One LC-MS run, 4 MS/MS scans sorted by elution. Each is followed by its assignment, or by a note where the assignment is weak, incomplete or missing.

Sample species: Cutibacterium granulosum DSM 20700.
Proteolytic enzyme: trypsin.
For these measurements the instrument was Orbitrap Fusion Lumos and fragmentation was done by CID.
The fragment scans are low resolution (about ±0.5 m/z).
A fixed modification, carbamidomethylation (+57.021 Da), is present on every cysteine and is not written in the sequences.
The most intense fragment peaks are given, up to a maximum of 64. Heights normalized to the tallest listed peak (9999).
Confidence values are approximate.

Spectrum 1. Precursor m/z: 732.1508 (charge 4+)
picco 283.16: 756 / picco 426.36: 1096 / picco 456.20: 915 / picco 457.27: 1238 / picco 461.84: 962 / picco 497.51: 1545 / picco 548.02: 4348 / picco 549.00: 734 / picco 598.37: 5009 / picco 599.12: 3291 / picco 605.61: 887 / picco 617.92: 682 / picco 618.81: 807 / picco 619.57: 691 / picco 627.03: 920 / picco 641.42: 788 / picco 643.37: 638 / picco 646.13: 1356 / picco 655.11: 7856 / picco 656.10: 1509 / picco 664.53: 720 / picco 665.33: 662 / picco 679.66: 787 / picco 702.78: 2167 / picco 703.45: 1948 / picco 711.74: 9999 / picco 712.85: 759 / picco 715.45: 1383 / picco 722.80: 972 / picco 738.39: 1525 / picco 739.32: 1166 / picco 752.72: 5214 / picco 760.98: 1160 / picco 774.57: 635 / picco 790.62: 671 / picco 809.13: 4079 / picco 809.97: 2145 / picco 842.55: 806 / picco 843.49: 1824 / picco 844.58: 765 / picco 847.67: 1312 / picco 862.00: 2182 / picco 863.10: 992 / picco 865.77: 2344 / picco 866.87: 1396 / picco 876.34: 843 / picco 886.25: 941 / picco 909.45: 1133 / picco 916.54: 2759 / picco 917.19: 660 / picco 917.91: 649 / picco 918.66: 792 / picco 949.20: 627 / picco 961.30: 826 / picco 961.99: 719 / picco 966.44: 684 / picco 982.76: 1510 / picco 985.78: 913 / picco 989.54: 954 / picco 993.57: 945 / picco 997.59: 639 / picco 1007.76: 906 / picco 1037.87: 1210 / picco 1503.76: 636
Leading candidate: AAELYLEQAGKDDVIITTAAIPGKPSPR with an M+1 precursor (0.99)
Monoisotopic mass: 2923.5655 Da | Bonds covered: 16 of 27 | Protein's organism: Cutibacterium granulosum
Peak identities:
picco 283.16: 756 ? / picco 426.36: 1096 y8++ / picco 456.20: 915 y4+ / picco 457.27: 1238 ? / picco 461.84: 962 y9++ / picco 497.51: 1545 y10++ / picco 548.02: 4348 y11++ or b5+ / picco 549.00: 734 ? / picco 598.37: 5009 y12++ / picco 599.12: 3291 ? / picco 605.61: 887 ? / picco 617.92: 682 ? / picco 618.81: 807 ? / picco 619.57: 691 ? / picco 627.03: 920 y18+++ / picco 641.42: 788 y6+ / picco 643.37: 638 b6-H2O+ / picco 646.13: 1356 y19+++ or y13-H2O++ / picco 655.11: 7856 y13++ / picco 656.10: 1509 ? / picco 664.53: 720 ? / picco 665.33: 662 ? / picco 679.66: 787 ? / picco 702.78: 2167 ? / picco 703.45: 1948 ? / picco 711.74: 9999 y14++ / picco 712.85: 759 ? / picco 715.45: 1383 ? / picco 722.80: 972 ? / picco 738.39: 1525 y7+ / picco 739.32: 1166 ? / picco 752.72: 5214 b14++ / picco 760.98: 1160 y15++ / picco 774.57: 635 ? / picco 790.62: 671 b7+ / picco 809.13: 4079 b15++ / picco 809.97: 2145 ? / picco 842.55: 806 ? / picco 843.49: 1824 ? / picco 844.58: 765 ? / picco 847.67: 1312 y24+++ / picco 862.00: 2182 ? / picco 863.10: 992 ? / picco 865.77: 2344 b16++ / picco 866.87: 1396 ? / picco 876.34: 843 y17++ / picco 886.25: 941 ? / picco 909.45: 1133 ? / picco 916.54: 2759 ? / picco 917.19: 660 ? / picco 917.91: 649 ? / picco 918.66: 792 b8+ / picco 949.20: 627 ? / picco 961.30: 826 ? / picco 961.99: 719 ? / picco 966.44: 684 b18++ / picco 982.76: 1510 ? / picco 985.78: 913 ? / picco 989.54: 954 b9+ / picco 993.57: 945 y10+ / picco 997.59: 639 ? / picco 1007.76: 906 ? / picco 1037.87: 1210 b20++ / picco 1503.76: 636 b14+

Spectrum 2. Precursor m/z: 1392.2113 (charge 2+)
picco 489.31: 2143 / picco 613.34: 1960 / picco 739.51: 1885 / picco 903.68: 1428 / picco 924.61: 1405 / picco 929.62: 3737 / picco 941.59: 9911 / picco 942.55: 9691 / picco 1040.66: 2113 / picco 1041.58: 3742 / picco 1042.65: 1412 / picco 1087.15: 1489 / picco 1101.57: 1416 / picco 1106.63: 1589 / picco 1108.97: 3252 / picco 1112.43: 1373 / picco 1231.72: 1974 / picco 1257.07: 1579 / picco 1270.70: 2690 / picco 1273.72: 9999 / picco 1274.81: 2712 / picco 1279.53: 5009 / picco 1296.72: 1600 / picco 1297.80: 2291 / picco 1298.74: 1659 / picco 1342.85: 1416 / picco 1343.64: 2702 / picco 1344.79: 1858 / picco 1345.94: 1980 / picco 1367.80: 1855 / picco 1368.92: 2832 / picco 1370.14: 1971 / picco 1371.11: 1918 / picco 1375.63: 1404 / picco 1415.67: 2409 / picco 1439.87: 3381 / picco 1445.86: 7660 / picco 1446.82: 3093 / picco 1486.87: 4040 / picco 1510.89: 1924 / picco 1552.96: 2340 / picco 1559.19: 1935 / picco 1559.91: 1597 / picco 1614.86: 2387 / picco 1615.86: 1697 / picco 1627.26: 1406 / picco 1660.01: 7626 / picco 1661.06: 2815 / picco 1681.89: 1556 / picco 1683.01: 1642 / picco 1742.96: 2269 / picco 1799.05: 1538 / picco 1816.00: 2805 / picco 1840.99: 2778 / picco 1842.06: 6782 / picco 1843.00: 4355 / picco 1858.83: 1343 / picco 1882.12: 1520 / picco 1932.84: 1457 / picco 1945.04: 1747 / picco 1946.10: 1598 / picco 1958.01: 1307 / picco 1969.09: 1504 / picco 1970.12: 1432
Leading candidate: GLEYLTHSAEELAAQ[Deamidated]QVPTPSDVVAR with an M+1 precursor (0.55); else GLEYLTHSAEELAAQQ[Deamidated]VPTPSDVVAR with an M+1 precursor (0.10)
Peak identities, taking the likeliest candidate:
picco 489.31: 2143 ? / picco 613.34: 1960 ? / picco 739.51: 1885 ? / picco 903.68: 1428 ? / picco 924.61: 1405 y9-NH3+ / picco 929.62: 3737 ? / picco 941.59: 9911 y9+ / picco 942.55: 9691 ? / picco 1040.66: 2113 y10+ / picco 1041.58: 3742 ? / picco 1042.65: 1412 ? / picco 1087.15: 1489 ? / picco 1101.57: 1416 b10+ / picco 1106.63: 1589 ? / picco 1108.97: 3252 ? / picco 1112.43: 1373 ? / picco 1231.72: 1974 ? / picco 1257.07: 1579 ? / picco 1270.70: 2690 ? / picco 1273.72: 9999 ? / picco 1274.81: 2712 ? / picco 1279.53: 5009 ? / picco 1296.72: 1600 ? / picco 1297.80: 2291 y12+ / picco 1298.74: 1659 y12+ isotope / picco 1342.85: 1416 ? / picco 1343.64: 2702 b12+ / picco 1344.79: 1858 b12+ isotope / picco 1345.94: 1980 ? / picco 1367.80: 1855 ? / picco 1368.92: 2832 y13+ / picco 1370.14: 1971 ? / picco 1371.11: 1918 ? / picco 1375.63: 1404 ? / picco 1415.67: 2409 ? / picco 1439.87: 3381 y14+ / picco 1445.86: 7660 ? / picco 1446.82: 3093 ? / picco 1486.87: 4040 ? / picco 1510.89: 1924 ? / picco 1552.96: 2340 y15+ / picco 1559.19: 1935 ? / picco 1559.91: 1597 ? / picco 1614.86: 2387 b15+ / picco 1615.86: 1697 b15+ isotope / picco 1627.26: 1406 ? / picco 1660.01: 7626 ? / picco 1661.06: 2815 ? / picco 1681.89: 1556 y16+ / picco 1683.01: 1642 y16+ isotope / picco 1742.96: 2269 b16+ / picco 1799.05: 1538 ? / picco 1816.00: 2805 ? / picco 1840.99: 2778 ? / picco 1842.06: 6782 b17+ / picco 1843.00: 4355 b17+ isotope / picco 1858.83: 1343 ? / picco 1882.12: 1520 y18+ / picco 1932.84: 1457 ? / picco 1945.04: 1747 ? / picco 1946.10: 1598 ? / picco 1958.01: 1307 ? / picco 1969.09: 1504 y19+ / picco 1970.12: 1432 y19+ isotope

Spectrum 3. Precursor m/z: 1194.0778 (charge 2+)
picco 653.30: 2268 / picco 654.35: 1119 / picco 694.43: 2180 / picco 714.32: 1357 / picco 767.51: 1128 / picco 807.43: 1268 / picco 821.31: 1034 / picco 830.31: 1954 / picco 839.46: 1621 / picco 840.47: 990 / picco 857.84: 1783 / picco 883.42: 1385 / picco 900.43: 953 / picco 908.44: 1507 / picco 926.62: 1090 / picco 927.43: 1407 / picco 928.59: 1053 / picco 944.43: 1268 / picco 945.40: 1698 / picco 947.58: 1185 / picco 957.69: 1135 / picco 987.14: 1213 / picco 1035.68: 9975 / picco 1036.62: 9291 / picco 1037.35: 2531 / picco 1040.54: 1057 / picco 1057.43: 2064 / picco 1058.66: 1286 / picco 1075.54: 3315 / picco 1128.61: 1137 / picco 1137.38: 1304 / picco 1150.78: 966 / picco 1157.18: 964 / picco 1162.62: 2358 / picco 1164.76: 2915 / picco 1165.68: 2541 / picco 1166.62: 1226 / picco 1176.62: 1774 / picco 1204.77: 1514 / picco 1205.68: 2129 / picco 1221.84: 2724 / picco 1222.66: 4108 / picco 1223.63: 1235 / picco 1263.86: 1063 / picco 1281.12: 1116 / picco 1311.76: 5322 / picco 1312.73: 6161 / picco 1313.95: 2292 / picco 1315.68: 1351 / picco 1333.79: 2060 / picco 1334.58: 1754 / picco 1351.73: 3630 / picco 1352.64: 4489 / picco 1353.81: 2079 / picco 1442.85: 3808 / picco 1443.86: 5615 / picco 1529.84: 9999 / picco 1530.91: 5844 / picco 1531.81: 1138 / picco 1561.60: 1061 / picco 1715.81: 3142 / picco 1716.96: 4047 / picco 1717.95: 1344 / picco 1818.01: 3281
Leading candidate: NPVTGTTWSMFEPMLDYVVAK with an M+1 precursor (0.90)
Monoisotopic mass: 2385.1385 Da | Bonds covered: 8 of 20 | Protein's organism: Cutibacterium granulosum
Peak identities:
picco 653.30: 2268 ? / picco 654.35: 1119 ? / picco 694.43: 2180 y6+ / picco 714.32: 1357 ? / picco 767.51: 1128 ? / picco 807.43: 1268 y7+ / picco 821.31: 1034 ? / picco 830.31: 1954 ? / picco 839.46: 1621 b8-H2O+ / picco 840.47: 990 ? / picco 857.84: 1783 ? / picco 883.42: 1385 ? / picco 900.43: 953 ? / picco 908.44: 1507 ? / picco 926.62: 1090 b9-H2O+ / picco 927.43: 1407 b9-NH3+ / picco 928.59: 1053 b9-NH3+ isotope / picco 944.43: 1268 b9+ / picco 945.40: 1698 ? / picco 947.58: 1185 ? / picco 957.69: 1135 ? / picco 987.14: 1213 ? / picco 1035.68: 9975 y9+ / picco 1036.62: 9291 ? / picco 1037.35: 2531 ? / picco 1040.54: 1057 ? / picco 1057.43: 2064 ? / picco 1058.66: 1286 ? / picco 1075.54: 3315 b10+ / picco 1128.61: 1137 ? / picco 1137.38: 1304 ? / picco 1150.78: 966 ? / picco 1157.18: 964 ? / picco 1162.62: 2358 ? / picco 1164.76: 2915 y10+ / picco 1165.68: 2541 y10+ isotope / picco 1166.62: 1226 ? / picco 1176.62: 1774 ? / picco 1204.77: 1514 ? / picco 1205.68: 2129 b11-NH3+ / picco 1221.84: 2724 ? / picco 1222.66: 4108 b11+ / picco 1223.63: 1235 b11+ isotope / picco 1263.86: 1063 ? / picco 1281.12: 1116 ? / picco 1311.76: 5322 y11+ / picco 1312.73: 6161 ? / picco 1313.95: 2292 ? / picco 1315.68: 1351 ? / picco 1333.79: 2060 ? / picco 1334.58: 1754 ? / picco 1351.73: 3630 b12+ / picco 1352.64: 4489 ? / picco 1353.81: 2079 ? / picco 1442.85: 3808 y12+ / picco 1443.86: 5615 ? / picco 1529.84: 9999 y13+ / picco 1530.91: 5844 y13+ isotope / picco 1531.81: 1138 ? / picco 1561.60: 1061 ? / picco 1715.81: 3142 y14+ / picco 1716.96: 4047 y14+ isotope / picco 1717.95: 1344 ? / picco 1818.01: 3281 ?

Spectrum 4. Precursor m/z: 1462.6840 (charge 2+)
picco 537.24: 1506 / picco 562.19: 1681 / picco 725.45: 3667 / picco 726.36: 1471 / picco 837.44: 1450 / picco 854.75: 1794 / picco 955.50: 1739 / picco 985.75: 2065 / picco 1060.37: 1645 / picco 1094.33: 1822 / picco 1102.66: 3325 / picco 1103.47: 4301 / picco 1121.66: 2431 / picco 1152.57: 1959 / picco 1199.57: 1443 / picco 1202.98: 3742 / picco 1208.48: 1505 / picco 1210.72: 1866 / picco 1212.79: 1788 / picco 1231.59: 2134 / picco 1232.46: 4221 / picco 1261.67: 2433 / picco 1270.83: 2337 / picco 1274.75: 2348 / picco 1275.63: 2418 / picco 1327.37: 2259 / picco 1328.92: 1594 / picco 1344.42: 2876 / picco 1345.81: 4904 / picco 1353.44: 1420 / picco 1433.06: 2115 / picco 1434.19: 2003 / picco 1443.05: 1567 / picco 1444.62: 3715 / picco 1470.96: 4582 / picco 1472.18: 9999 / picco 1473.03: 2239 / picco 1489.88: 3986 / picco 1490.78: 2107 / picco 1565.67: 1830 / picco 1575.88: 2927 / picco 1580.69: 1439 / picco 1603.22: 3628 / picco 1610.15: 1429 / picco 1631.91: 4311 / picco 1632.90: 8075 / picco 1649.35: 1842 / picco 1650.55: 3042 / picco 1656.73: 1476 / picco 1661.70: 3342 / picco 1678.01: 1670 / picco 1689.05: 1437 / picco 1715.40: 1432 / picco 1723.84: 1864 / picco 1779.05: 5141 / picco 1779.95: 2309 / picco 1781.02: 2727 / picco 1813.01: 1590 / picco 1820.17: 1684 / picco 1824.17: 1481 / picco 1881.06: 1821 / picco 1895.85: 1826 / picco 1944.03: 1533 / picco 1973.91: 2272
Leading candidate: DGVITVDESQTFGTELEFTEGMQFDK with an M+1 precursor (0.65); else DGVITVDESQ[Deamidated]TFGTELEFTEGMQFDK (0.15); else DGVITVDESQTFGTELEFTEGMQ[Deamidated]FDK (0.10)
The extra dalton could be deamidation or an isotope peak.
Peak identities, taking the likeliest candidate:
picco 537.24: 1506 ? / picco 562.19: 1681 ? / picco 725.45: 3667 y6+ / picco 726.36: 1471 y6+ isotope / picco 837.44: 1450 y7-NH3+ / picco 854.75: 1794 ? / picco 955.50: 1739 y8+ / picco 985.75: 2065 ? / picco 1060.37: 1645 ? / picco 1094.33: 1822 ? / picco 1102.66: 3325 y9+ / picco 1103.47: 4301 ? / picco 1121.66: 2431 ? / picco 1152.57: 1959 ? / picco 1199.57: 1443 ? / picco 1202.98: 3742 ? / picco 1208.48: 1505 ? / picco 1210.72: 1866 y21-H2O++ / picco 1212.79: 1788 ? / picco 1231.59: 2134 y10+ / picco 1232.46: 4221 ? / picco 1261.67: 2433 ? / picco 1270.83: 2337 ? / picco 1274.75: 2348 b12-H2O+ / picco 1275.63: 2418 b12-NH3+ / picco 1327.37: 2259 ? / picco 1328.92: 1594 ? / picco 1344.42: 2876 ? / picco 1345.81: 4904 ? / picco 1353.44: 1420 ? / picco 1433.06: 2115 ? / picco 1434.19: 2003 ? / picco 1443.05: 1567 ? / picco 1444.62: 3715 ? / picco 1470.96: 4582 ? / picco 1472.18: 9999 ? / picco 1473.03: 2239 ? / picco 1489.88: 3986 ? / picco 1490.78: 2107 ? / picco 1565.67: 1830 ? / picco 1575.88: 2927 ? / picco 1580.69: 1439 ? / picco 1603.22: 3628 ? / picco 1610.15: 1429 ? / picco 1631.91: 4311 y14+ / picco 1632.90: 8075 ? / picco 1649.35: 1842 ? / picco 1650.55: 3042 ? / picco 1656.73: 1476 ? / picco 1661.70: 3342 ? / picco 1678.01: 1670 ? / picco 1689.05: 1437 ? / picco 1715.40: 1432 ? / picco 1723.84: 1864 ? / picco 1779.05: 5141 y15+ / picco 1779.95: 2309 y15+ isotope / picco 1781.02: 2727 ? / picco 1813.01: 1590 ? / picco 1820.17: 1684 ? / picco 1824.17: 1481 ? / picco 1881.06: 1821 ? / picco 1895.85: 1826 ? / picco 1944.03: 1533 ? / picco 1973.91: 2272 ?